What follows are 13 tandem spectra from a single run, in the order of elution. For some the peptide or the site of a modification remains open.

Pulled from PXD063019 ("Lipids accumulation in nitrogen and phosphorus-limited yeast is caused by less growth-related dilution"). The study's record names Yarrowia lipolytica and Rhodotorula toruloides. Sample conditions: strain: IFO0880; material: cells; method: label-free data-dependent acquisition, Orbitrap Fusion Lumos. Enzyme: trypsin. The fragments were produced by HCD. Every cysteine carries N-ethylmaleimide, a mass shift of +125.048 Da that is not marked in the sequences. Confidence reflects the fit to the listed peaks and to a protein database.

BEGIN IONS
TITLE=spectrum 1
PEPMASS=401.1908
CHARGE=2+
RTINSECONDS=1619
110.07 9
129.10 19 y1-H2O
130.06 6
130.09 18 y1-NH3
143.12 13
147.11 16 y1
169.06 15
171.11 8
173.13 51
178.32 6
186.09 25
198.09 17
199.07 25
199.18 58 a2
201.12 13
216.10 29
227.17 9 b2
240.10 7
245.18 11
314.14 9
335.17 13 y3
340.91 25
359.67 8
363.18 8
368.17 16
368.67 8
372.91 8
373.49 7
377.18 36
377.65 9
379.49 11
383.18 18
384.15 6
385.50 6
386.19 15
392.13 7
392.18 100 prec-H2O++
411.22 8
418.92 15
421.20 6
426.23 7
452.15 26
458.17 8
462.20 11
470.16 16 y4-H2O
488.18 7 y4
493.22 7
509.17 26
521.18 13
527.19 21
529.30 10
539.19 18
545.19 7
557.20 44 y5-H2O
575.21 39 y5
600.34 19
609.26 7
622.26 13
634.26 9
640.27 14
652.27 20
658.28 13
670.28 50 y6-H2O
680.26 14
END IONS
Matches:
* ILSEGMK, carrying an aluminium ion in place of three protons (+23.958 Da) at an undetermined site (fairly confident, 90%)

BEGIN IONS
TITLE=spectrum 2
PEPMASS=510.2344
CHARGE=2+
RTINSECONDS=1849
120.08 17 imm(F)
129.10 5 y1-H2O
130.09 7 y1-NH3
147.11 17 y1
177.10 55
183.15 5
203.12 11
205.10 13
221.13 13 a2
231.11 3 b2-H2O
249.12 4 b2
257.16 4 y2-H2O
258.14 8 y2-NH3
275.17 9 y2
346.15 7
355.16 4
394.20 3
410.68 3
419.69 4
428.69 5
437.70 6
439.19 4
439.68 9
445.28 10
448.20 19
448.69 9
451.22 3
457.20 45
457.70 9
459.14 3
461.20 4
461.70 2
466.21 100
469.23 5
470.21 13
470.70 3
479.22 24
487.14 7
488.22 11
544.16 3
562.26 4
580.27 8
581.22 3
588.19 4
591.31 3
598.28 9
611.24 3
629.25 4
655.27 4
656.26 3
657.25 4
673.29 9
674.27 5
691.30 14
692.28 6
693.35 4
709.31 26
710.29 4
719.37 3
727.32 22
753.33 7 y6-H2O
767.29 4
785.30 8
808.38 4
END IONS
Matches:
* TFEETIQK, carrying an aluminium ion in place of three protons (+23.958 Da) at an undetermined site (tentative, 40%)

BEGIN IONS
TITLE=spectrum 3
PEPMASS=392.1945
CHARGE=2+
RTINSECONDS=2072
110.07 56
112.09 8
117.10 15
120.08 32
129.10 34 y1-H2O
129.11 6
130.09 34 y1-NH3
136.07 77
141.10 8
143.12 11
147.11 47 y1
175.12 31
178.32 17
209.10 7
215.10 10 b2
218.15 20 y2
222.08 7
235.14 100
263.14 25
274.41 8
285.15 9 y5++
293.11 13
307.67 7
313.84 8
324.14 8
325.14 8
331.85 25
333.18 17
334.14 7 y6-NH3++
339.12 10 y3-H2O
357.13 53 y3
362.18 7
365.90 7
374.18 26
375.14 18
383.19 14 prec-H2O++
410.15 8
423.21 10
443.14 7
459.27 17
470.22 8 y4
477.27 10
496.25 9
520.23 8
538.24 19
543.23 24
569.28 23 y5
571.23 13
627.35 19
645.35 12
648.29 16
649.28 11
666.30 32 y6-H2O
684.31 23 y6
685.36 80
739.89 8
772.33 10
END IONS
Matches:
* VDVLDAK and an aluminium ion in place of three protons (+23.958 Da), position not fixed by the fragments (fairly confident, 90%)

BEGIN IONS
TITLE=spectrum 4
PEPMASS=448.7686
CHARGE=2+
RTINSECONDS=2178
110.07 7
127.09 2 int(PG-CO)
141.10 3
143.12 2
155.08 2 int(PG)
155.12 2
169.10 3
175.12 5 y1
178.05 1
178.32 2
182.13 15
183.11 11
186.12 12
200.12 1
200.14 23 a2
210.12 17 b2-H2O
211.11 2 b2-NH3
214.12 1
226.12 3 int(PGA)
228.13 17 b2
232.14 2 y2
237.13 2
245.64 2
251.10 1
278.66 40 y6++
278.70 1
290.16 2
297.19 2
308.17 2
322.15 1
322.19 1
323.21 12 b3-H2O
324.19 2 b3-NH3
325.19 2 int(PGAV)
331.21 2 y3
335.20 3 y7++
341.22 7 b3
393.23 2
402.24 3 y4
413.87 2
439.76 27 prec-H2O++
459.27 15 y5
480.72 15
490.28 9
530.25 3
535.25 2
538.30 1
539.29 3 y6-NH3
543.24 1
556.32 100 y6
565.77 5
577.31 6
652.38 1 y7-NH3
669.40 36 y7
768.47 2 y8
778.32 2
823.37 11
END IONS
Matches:
* QVLPGAVGR (confident, 99%)
Molecular formula: C39H69N13O11
Monoisotopic mass: 895.5240 Da
Bond coverage: 8 of 8

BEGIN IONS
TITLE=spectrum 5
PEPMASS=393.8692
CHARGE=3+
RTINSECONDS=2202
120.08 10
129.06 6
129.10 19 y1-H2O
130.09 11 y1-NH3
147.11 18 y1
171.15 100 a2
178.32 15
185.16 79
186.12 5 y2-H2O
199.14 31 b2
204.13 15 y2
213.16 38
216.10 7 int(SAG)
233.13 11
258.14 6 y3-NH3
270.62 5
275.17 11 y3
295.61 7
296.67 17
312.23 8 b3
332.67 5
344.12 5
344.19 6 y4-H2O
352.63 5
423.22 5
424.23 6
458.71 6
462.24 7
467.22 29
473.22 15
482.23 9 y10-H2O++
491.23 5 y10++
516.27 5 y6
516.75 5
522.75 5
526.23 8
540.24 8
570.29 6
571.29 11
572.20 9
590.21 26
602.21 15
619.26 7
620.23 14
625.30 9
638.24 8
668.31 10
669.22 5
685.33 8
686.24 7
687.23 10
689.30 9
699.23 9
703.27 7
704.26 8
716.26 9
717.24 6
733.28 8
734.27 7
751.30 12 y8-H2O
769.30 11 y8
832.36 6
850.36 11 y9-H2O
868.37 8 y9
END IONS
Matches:
* VVLVNDGPSAGK plus an aluminium ion in place of three protons (+23.958 Da), site not determined (fairly confident, 90%)

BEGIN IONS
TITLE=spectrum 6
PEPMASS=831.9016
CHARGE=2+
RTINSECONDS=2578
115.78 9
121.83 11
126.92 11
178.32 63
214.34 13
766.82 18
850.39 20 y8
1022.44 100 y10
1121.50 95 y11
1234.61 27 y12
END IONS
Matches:
* LEGQIVGDDSGSLESR at M+1 (fairly confident, 90%)
Molecular formula: C67H112N20O29
Monoisotopic mass: 1660.7904 Da
Bond coverage: 4 of 15

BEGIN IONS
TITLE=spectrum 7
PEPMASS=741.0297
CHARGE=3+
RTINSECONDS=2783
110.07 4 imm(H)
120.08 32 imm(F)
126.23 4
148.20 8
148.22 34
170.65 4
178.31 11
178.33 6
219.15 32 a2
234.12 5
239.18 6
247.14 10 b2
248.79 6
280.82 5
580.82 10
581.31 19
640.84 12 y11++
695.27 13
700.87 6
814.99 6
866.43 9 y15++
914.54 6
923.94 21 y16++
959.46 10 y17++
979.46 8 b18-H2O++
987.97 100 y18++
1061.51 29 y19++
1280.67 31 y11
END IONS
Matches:
* VFGADDQAHPAVH(ox)YLHNSVK (doubtful, 20%)
* VFGADDQAHPAVHYLH(ox)NSVK (doubtful, 20%)

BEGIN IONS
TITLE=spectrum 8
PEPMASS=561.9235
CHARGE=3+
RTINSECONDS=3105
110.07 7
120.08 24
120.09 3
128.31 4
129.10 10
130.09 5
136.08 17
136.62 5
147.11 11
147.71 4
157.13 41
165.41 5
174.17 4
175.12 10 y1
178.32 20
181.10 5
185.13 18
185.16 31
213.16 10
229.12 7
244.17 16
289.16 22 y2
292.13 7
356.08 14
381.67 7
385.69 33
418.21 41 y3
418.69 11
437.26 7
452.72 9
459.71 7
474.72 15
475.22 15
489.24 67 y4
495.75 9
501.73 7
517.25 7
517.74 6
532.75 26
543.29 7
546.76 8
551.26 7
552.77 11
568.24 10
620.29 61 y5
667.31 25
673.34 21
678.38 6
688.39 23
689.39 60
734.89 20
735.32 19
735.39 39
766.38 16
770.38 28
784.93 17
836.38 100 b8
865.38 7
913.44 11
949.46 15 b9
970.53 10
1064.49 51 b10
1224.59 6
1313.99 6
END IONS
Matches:
* ILGTSPENIDMAENR plus an aluminium ion in place of three protons (+23.958 Da), site not determined (fairly confident, 90%)

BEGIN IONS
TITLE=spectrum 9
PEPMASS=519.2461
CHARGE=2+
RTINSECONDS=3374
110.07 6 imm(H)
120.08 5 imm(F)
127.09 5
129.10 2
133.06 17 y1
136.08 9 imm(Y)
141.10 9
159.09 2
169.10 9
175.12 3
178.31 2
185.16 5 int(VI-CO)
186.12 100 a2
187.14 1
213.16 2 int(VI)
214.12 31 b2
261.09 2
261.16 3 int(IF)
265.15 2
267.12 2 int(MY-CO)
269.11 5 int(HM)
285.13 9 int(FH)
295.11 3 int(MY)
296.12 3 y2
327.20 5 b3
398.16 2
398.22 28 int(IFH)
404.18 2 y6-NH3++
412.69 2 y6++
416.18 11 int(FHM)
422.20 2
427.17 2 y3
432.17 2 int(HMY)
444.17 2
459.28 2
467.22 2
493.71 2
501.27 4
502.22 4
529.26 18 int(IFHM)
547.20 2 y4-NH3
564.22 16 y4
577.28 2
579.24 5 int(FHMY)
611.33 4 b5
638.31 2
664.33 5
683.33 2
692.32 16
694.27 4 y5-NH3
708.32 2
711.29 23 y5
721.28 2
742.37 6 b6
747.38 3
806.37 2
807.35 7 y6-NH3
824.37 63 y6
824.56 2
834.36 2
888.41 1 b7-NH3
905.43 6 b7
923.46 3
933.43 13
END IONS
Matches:
* NVIFHMYN (confident, 99%)
Molecular formula: C48H68N12O12S
Monoisotopic mass: 1036.4800 Da
Bond coverage: 6 of 7

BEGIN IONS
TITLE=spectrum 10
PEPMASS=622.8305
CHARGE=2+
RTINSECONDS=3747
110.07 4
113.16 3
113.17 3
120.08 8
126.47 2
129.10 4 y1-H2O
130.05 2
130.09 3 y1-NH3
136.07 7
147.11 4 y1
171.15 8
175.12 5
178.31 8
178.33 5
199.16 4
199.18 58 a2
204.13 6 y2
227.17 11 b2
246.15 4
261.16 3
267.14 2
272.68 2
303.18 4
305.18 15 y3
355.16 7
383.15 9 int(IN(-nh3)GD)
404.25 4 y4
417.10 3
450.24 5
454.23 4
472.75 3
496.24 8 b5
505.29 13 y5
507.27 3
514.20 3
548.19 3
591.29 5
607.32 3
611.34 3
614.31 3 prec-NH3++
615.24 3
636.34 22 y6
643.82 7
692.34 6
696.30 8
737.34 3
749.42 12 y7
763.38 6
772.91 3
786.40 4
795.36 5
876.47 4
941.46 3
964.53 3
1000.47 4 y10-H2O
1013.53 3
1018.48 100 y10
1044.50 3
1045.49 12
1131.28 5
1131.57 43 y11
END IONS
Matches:
* LIN(-nh3)GDIMTVTGK (leaning, 70%)

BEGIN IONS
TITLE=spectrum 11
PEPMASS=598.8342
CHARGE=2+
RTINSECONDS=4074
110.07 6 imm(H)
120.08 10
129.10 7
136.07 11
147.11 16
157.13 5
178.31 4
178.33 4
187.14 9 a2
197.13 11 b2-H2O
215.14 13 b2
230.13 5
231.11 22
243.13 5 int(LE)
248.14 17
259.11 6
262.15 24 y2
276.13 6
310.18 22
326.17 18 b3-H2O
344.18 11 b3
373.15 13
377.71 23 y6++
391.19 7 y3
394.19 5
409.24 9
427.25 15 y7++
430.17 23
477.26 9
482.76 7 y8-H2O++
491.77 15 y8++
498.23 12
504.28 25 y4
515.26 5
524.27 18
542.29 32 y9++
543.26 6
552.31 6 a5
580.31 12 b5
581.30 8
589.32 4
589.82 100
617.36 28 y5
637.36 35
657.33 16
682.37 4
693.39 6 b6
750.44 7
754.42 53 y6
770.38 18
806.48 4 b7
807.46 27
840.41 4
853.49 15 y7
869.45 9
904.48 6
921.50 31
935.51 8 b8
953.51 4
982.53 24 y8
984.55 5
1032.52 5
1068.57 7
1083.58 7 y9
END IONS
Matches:
* LTEVHLLESR (confident, 99%)
Molecular formula: C52H89N15O17
Monoisotopic mass: 1195.6561 Da
Bond coverage: 8 of 9

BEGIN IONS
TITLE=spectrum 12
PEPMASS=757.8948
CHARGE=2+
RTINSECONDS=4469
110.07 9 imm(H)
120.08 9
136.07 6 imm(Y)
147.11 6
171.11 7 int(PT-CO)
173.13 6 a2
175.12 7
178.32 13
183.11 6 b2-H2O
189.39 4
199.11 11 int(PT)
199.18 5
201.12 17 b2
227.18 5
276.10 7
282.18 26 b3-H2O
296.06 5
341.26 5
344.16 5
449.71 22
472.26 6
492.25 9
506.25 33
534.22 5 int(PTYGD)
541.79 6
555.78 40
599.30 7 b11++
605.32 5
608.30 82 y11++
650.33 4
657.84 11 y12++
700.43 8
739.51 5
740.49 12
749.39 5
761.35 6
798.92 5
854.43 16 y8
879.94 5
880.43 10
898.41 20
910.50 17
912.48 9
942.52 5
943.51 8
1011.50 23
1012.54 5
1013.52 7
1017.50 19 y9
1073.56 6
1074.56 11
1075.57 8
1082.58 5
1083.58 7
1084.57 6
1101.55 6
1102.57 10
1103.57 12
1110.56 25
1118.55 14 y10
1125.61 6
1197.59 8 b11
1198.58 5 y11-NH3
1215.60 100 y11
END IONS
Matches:
* LSVPTYGDLNHLVS (fairly confident, 90%)
Molecular formula: C68H107N17O22
Monoisotopic mass: 1513.7777 Da
Bond coverage: 6 of 13

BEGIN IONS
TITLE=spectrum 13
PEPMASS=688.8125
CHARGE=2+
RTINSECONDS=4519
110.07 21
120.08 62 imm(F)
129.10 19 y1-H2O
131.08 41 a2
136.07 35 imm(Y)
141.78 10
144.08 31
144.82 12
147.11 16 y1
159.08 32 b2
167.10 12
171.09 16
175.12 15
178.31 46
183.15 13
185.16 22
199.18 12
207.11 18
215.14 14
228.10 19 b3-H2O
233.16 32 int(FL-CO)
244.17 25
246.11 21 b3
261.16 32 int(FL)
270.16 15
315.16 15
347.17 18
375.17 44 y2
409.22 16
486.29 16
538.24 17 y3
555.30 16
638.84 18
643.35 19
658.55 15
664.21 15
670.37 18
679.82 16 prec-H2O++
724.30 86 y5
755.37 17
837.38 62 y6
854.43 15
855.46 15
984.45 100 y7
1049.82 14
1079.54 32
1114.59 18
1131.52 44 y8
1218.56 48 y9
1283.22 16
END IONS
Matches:
* SASFFLGEYCK (confident, 99%)
Molecular formula: C64H89N13O19S
Monoisotopic mass: 1375.6118 Da
Bond coverage: 8 of 10